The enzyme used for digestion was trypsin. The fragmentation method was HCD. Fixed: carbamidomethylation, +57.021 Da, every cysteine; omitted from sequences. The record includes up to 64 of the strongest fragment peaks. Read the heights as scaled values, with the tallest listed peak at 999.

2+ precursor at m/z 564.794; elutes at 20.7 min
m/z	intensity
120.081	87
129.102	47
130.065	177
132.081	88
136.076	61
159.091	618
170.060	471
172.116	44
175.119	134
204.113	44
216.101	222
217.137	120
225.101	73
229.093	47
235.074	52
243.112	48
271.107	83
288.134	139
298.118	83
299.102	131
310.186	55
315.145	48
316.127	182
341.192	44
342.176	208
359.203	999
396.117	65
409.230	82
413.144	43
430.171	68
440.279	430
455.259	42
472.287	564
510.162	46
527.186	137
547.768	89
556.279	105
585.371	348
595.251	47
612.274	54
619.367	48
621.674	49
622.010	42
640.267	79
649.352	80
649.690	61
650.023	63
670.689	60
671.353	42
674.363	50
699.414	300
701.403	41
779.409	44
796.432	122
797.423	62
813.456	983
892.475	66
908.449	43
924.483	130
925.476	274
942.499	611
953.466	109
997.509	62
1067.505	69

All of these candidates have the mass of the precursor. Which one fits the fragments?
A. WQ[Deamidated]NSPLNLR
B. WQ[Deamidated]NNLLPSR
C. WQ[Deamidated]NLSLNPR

Which one? B, WQ[Deamidated]NNLLPSR. b and y ions that find a matching peak: 6 for A, 9 for B and 6 for C.

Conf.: 99%
Marked peaks: 175.119 is y1, 359.203 is y3, 472.287 is y4, 585.371 is y5, 699.414 is y6, 813.456 is y7, 942.499 is y8, 316.127 is b2, 430.171 is b3, 341.192 is y3-H2O, 342.176 is y3-NH3, 455.259 is y4-NH3, 796.432 is y7-NH3, 924.483 is y8-H2O, 925.476 is y8-NH3, 298.118 is b2-H2O, 299.102 is b2-NH3, 413.144 is b3-NH3, 527.186 is b4-NH3, 640.267 is b5-NH3, 288.134 is a2, 556.279 is p-NH3(2+), 229.093 is internal-NN, 159.091 is W immonium